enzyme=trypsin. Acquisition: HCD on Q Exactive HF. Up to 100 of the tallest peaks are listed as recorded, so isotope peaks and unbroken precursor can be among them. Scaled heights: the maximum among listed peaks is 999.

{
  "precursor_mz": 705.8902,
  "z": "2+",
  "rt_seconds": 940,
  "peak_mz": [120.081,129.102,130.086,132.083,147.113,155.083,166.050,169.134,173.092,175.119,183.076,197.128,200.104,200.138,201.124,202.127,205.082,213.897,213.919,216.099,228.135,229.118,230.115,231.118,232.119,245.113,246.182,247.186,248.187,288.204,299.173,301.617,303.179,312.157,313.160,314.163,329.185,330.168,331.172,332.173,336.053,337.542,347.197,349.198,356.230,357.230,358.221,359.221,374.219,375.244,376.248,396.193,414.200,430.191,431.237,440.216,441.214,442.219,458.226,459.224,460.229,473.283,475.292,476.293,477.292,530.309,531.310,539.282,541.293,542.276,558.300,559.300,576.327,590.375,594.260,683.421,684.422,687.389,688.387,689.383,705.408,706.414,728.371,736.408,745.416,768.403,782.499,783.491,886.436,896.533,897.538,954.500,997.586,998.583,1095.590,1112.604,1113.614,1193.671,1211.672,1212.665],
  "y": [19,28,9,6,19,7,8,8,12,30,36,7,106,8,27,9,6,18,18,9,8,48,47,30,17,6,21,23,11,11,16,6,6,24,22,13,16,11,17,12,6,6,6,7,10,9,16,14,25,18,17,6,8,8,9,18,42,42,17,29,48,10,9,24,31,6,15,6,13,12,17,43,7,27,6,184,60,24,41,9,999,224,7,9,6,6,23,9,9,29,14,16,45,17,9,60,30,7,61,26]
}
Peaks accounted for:
683.421  y6
200.104  b2
1211.672  y11
1112.604  y10
684.422  y6 isotope
997.586  y9
183.076  b2-NH3
175.119  y1
1113.614  y10 isotope
896.533  y8
1212.665  y11 isotope
374.219  y3
782.499  y7
998.583  y9 isotope
299.173  b3
897.538  y8 isotope
473.283  y4
1095.590  y10-NH3
414.200  b4
430.191  internal VDTN
1193.671  y11-H2O
728.371  b7
303.179  y2
396.193  b4-H2O
Peptide matches:
1. AQVDTNVPIVAQR [secure, 99%]
Mods: none; Monoisotopic mass: 1409.7627 Da; Precursor error: +2.2 ppm; Explained intensity: 25%; Measured neutral mass: 1409.766 Da